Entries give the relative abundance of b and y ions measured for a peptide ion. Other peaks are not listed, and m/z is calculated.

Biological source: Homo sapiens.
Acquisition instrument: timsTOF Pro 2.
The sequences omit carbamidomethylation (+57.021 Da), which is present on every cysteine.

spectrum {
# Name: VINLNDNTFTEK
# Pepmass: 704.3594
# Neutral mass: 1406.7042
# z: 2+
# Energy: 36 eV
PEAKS
213.160(13) <b2>;
327.203(100) <b3>;
377.203(26) <y3>;
440.287(23) <b4>;
524.271(24) <y4>;
554.330(10) <b5>;
625.319(10) <y5>;
739.362(23) <y6>;
854.389(23) <y7>;
968.432(80) <y8>;
1081.516(44) <y9>;
1132.563(21) <b10>;
1195.559(61) <y10>;
1308.643(25) <y11>
}

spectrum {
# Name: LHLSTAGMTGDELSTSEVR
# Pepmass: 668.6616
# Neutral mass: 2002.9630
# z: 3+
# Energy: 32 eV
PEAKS
251.150(16) <b2>;
274.187(18) <y2>;
364.234(17) <b3>;
406.210(9) <b8++>;
451.266(17) <b4>;
456.734(50) <b9++>;
490.262(47) <y4>;
542.758(7) <b11++>;
591.310(30) <y5>;
597.286(14) <y11++>;
678.342(100) <y6>;
680.373(17) <b7>;
791.426(45) <y7>;
811.413(26) <b8>;
969.482(7) <b10>;
1084.509(15) <b11>;
1092.517(16) <y10>;
1213.552(26) <b12>;
1326.636(7) <b13>
}

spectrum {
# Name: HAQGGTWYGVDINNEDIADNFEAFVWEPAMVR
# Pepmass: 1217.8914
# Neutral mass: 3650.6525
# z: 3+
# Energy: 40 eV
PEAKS
405.228(29) <y3>;
567.792(58) <y9++>;
573.318(100) <y5>;
603.310(53) <y10++>;
702.360(81) <y6>;
738.332(12) <b7>;
888.440(78) <y7>;
891.419(13) <y15++>;
901.395(64) <b8>;
935.921(49) <b17++>;
987.508(48) <y8>;
1028.953(31) <b19++>;
1057.485(78) <b10>;
1085.975(66) <b20++>;
1134.576(25) <y9>;
1159.509(69) <b21++>;
1205.614(29) <y10>;
1224.030(27) <b22++>;
1259.549(81) <b23++>;
1285.596(13) <b12>;
1333.083(36) <b24++>;
1334.656(39) <y11>;
1382.617(37) <b25++>;
1475.657(52) <b26++>;
1540.178(13) <b27++>;
1595.767(14) <y13>
}

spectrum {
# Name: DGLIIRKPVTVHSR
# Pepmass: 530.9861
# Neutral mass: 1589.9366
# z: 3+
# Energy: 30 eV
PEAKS
262.151(45) <y2>;
286.140(41) <b3>;
398.227(17) <y7++>;
399.210(64) <y3>;
399.224(17) <b4>;
462.275(51) <y8++>;
498.278(24) <y4>;
596.867(100) <y10++>;
596.874(49) <b11++>;
599.326(26) <y5>;
653.409(54) <y11++>;
668.409(49) <b6>;
698.394(15) <y6>;
709.951(18) <y12++>;
795.447(19) <y7>;
796.504(15) <b7>;
893.557(7) <b8>;
923.542(7) <y8>;
992.625(35) <b9>
}

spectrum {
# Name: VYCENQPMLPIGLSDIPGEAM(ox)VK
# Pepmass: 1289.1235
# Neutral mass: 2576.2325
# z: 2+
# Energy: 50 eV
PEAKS
246.181(64) <y2>;
464.254(57) <y4>;
552.212(38) <b4>;
650.318(41) <y6>;
666.255(100) <b5>;
747.371(80) <y7>;
794.314(38) <b6>;
860.455(45) <y8>;
975.482(36) <y9>;
1022.407(100) <b8>;
1062.514(20) <y10>;
1135.491(61) <b9>;
1175.598(18) <y11>;
1232.619(36) <y12>;
1442.756(38) <y14>;
1515.733(20) <b13>
}

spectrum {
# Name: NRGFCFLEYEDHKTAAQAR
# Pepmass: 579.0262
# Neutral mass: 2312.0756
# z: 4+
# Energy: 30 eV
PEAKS
441.749(62) <y8++>;
445.252(11) <y4>;
475.241(54) <b4>;
516.289(14) <y5>;
617.337(28) <y6>;
635.272(24) <b5>;
645.315(69) <y11++>;
709.837(48) <y12++>;
745.432(95) <y7>;
782.340(100) <b6>;
882.490(14) <y8>;
895.424(13) <b7>
}

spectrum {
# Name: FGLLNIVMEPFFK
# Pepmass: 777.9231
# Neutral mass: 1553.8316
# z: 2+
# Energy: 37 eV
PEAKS
294.181(9) <y2>;
318.181(30) <b3>;
431.265(62) <b4>;
538.302(79) <y4>;
545.308(35) <b5>;
658.392(24) <b6>;
667.345(23) <y5>;
757.461(10) <b7>;
798.385(25) <y6>;
897.454(100) <y7>;
1010.538(40) <y8>;
1124.581(21) <y9>;
1237.665(11) <y10>;
1408.733(27) <b12>
}

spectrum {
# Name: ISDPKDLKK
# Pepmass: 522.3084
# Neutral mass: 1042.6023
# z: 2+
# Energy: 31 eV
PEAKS
316.150(28) <b3>;
413.203(72) <b4>;
503.319(29) <y4>;
541.298(65) <b5>;
631.414(57) <y5>;
656.325(35) <b6>;
728.466(82) <y6>;
843.493(100) <y7>;
897.504(29) <b8>;
930.525(31) <y8>
}